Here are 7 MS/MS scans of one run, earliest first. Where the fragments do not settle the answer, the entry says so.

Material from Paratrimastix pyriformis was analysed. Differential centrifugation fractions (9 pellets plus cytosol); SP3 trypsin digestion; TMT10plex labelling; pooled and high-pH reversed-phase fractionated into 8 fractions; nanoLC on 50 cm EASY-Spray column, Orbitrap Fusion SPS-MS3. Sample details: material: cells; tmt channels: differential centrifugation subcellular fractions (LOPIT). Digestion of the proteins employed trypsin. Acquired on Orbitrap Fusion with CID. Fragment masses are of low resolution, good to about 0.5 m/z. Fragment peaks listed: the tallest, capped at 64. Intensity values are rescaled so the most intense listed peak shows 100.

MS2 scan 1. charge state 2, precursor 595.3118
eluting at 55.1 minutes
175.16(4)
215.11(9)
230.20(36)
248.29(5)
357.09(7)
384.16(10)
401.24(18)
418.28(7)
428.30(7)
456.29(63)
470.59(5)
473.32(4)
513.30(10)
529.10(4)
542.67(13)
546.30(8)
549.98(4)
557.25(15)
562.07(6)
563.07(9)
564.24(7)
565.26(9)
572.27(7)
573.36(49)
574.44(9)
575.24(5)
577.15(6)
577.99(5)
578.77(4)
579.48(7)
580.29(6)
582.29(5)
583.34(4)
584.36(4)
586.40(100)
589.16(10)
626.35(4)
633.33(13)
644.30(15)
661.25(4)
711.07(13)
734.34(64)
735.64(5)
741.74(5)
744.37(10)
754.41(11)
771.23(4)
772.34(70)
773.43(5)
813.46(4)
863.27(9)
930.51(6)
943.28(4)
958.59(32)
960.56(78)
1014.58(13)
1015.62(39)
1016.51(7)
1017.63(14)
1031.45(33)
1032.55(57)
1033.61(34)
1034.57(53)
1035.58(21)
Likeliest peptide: (+229.16)-PETSQWGR, 99%
Peak assignments:
- 175.16: y1
- 215.11: y2-NH3
- 401.24: y3-NH3
- 418.28: y3
- 428.30: a2
- 456.29: b2
- 546.30: y4
- 557.25: b3
- 586.40: precursor-H2O²⁺
- 626.35: b4-H2O
- 633.33: y5
- 644.30: b4
- 734.34: y6
- 744.37: a5
- 754.41: b5-H2O
- 772.34: b5
- 773.43: b5 13C
- 863.27: y7
- 930.51: a6
- 958.59: b6
- 1015.62: b7
- 1016.51: b7 13C

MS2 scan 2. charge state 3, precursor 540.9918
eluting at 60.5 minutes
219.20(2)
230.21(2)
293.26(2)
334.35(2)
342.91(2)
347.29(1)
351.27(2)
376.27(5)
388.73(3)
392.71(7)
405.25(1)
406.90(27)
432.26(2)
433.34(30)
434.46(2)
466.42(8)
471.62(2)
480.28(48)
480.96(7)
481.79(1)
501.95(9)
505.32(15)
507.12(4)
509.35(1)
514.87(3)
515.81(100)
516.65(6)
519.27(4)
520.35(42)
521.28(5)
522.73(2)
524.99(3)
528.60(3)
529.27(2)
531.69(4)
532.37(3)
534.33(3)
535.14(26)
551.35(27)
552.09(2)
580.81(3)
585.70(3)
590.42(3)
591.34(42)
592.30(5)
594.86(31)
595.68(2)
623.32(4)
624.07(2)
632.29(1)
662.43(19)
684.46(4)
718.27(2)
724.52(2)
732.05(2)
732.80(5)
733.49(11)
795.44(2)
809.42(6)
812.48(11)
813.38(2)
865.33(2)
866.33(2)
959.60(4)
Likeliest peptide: (+229.16)-RGAVAQFAASGK(+229.16), 99%
Peak assignments:
- 376.27: y1
- 406.90: b6²⁺
- 433.34: y2
- 434.46: y2 13C
- 480.28: b7²⁺
- 515.81: b8²⁺
- 520.35: y3
- 521.28: y3 13C
- 535.14: precursor-H2O³⁺
- 551.35: b9²⁺
- 591.34: y4
- 592.30: y4 13C
- 594.86: b10²⁺
- 623.32: b11²⁺
- 662.43: y5
- 684.46: b5
- 795.44: b6-NH3
- 809.42: y6
- 812.48: b6
- 813.38: b6 13C
- 959.60: b7

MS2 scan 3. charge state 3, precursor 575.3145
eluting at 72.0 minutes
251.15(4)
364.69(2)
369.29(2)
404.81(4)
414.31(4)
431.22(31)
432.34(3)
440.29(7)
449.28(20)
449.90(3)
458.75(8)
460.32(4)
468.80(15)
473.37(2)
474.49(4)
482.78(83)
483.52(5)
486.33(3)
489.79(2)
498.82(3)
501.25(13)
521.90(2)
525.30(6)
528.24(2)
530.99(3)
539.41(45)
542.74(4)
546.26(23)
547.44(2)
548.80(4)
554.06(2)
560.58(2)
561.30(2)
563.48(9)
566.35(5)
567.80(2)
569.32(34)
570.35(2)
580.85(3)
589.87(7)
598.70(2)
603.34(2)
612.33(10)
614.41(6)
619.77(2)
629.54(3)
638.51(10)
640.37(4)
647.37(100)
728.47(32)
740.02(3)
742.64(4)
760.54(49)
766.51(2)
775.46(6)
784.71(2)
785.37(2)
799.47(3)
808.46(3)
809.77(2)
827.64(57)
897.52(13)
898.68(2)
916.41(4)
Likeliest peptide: (+229.16)-AAELNVHLTN(+0.98)GQAR, 90%; else (+229.16)-AAELNVHLTNGQ(+0.98)AR, 5%
The fragments leave the site open.
Peak assignments, assuming the first:
- 431.22: y4
- 432.34: y4 13C
- 449.28: y8²⁺
- 473.37: a3
- 482.78: b7²⁺
- 498.82: y9²⁺
- 501.25: b3
- 539.41: b8²⁺
- 546.26: y5
- 547.44: y5 13C
- 569.32: precursor-H2O³⁺
- 589.87: b9²⁺
- 612.33: y11²⁺
- 614.41: b4
- 638.51: b10-H2O²⁺
- 647.37: y6
- 728.47: b5
- 740.02: b12²⁺
- 760.54: y7
- 775.46: b13²⁺
- 827.64: b6
- 897.52: y8
- 898.68: y8 13C

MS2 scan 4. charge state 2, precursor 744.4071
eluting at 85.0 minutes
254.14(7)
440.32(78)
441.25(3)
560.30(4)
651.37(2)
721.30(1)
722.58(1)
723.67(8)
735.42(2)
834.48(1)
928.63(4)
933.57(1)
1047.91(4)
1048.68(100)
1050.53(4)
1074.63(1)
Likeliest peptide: (+229.16)-YGAAEIVDPRPA, 90%
Peak assignments:
- 440.32: y4
- 441.25: y4 13C
- 834.48: b6
- 933.57: b7
- 1048.68: b8

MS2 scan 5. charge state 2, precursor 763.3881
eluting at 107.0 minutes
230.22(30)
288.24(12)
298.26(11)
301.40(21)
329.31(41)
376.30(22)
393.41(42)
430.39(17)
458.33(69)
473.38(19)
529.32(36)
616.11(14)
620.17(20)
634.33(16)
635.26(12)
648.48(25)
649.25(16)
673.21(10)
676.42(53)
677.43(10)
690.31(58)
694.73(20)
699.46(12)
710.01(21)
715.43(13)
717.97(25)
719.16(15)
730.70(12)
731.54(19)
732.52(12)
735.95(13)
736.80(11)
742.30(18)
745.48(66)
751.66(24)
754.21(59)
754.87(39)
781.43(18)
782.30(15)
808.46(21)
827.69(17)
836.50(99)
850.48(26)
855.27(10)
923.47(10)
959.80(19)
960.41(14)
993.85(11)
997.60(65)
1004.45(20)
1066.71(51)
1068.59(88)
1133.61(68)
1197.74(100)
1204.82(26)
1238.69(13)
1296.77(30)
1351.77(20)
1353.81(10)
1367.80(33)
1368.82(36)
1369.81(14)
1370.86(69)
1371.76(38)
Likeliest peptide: (+229.16)-VEAFC(+57.02)PAEAFR, 99%
Peak assignments:
- 301.40: a1
- 329.31: b1
- 376.30: y3-NH3
- 393.41: y3
- 430.39: a2
- 458.33: b2
- 529.32: b3
- 648.48: a4
- 676.42: b4
- 677.43: b4 13C
- 690.31: y6
- 754.21: precursor-H2O²⁺
- 808.46: a5
- 836.50: b5
- 850.48: y7
- 997.60: y8
- 1004.45: b7
- 1068.59: y9
- 1133.61: b8
- 1197.74: y10
- 1351.77: b10

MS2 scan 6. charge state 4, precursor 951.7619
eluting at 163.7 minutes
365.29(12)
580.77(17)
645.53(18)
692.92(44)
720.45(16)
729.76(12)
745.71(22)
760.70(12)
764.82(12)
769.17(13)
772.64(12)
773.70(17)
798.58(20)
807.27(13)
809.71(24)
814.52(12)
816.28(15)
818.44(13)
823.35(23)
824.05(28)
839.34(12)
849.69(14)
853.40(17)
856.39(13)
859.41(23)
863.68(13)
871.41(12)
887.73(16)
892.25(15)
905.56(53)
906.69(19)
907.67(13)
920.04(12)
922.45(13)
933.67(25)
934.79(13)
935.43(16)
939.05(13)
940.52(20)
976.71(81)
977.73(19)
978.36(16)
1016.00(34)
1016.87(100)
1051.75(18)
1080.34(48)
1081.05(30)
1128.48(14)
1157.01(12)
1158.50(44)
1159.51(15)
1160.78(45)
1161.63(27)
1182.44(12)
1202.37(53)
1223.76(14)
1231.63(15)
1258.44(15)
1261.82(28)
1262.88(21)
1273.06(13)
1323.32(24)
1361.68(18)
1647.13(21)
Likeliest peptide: (+229.16)-GLFGTTVAPDTLSGVQPM(+15.99)AGGQLVTPSASGALLVW(+3.99)R, 35%
Peak assignments:
- 365.29: y2
- 745.71: b13²⁺
- 905.56: y8 or b7
- 976.71: y9 or b8
- 1016.00: y20²⁺
- 1080.34: y21²⁺
- 1158.50: y23²⁺
- 1160.78: y11
- 1161.63: y11 13C
- 1258.44: y25²⁺
- 1261.82: y12
- 1262.88: y12 13C

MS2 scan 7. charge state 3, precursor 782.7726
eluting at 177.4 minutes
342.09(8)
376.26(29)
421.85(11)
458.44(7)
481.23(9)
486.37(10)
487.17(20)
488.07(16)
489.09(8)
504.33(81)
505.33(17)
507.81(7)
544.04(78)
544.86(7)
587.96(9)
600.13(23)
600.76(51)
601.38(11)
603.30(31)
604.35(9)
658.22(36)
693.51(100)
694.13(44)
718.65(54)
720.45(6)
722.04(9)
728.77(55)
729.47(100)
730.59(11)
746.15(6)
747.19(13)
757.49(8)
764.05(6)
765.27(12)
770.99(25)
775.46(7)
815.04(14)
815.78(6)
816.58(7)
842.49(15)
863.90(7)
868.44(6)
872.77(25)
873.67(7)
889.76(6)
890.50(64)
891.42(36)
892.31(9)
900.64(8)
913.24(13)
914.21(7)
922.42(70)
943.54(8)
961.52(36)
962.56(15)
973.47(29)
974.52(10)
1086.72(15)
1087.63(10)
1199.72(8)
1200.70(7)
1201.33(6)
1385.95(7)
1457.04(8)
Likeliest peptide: (+229.16)-TADLVLMILDAAN(+0.98)GDVQK(+229.16), 99%
Peak assignments:
- 376.26: y1
- 421.85: b6²⁺
- 481.23: y7²⁺
- 486.37: y2-H2O
- 504.33: y2
- 505.33: y2 13C
- 544.04: b8²⁺
- 600.76: b9²⁺
- 603.30: y3
- 604.35: y3 13C
- 658.22: b10²⁺
- 693.51: b11²⁺
- 728.77: b12²⁺
- 729.47: b5
- 730.59: b5 13C
- 757.49: y5-H2O
- 775.46: y5
- 815.04: b14²⁺
- 842.49: b6
- 872.77: b15²⁺
- 890.50: y6
- 891.42: y6 13C
- 913.24: b16-H2O²⁺
- 922.42: b16²⁺
- 943.54: y7-H2O
- 961.52: y7
- 962.56: y7 13C
- 973.47: b7
- 974.52: b7 13C
- 1086.72: b8
- 1087.63: b8 13C
- 1199.72: b9
- 1200.70: b9 13C
- 1385.95: b11